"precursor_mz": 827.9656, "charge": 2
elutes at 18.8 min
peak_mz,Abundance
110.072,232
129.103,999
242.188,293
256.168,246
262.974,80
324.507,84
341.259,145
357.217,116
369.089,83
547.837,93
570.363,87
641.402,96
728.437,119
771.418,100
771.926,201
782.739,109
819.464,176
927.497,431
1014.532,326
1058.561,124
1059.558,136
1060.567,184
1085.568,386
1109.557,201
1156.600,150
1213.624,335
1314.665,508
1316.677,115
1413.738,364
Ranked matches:
1. IKVTGAASPAEAELAAR	0.99
Theoretical neutral mass: 1653.9050 Da | Error: +7.0 ppm | Neutral mass: 1653.917 Da | Order not fixed by the main ion series: P9-R17
Ion assignments:
  242.19 b2
  256.17 internal-LAA
  341.26 b3
  570.36 b6
  641.40 b7
  728.44 b8
  771.42 y16^2
  819.46 p-17^2
  927.50 y9
  1014.53 y10
  1085.57 y11
  1156.60 y12
  1213.62 y13
  1314.67 y14
  1413.74 y15

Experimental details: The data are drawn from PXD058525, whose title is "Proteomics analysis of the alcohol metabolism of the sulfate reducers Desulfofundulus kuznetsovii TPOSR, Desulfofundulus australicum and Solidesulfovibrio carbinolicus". Conditions of this sample: material: cells; genotype: wild type; treatment: electron donor: ethanol; dose: 20 mM; medium: sulfate basal medium with cobalt and vitamin B12; time: mid-exponential phase. Protease for the digest: trypsin. The instrument in this experiment was Orbitrap Exploris 480; ions were fragmented by HCD.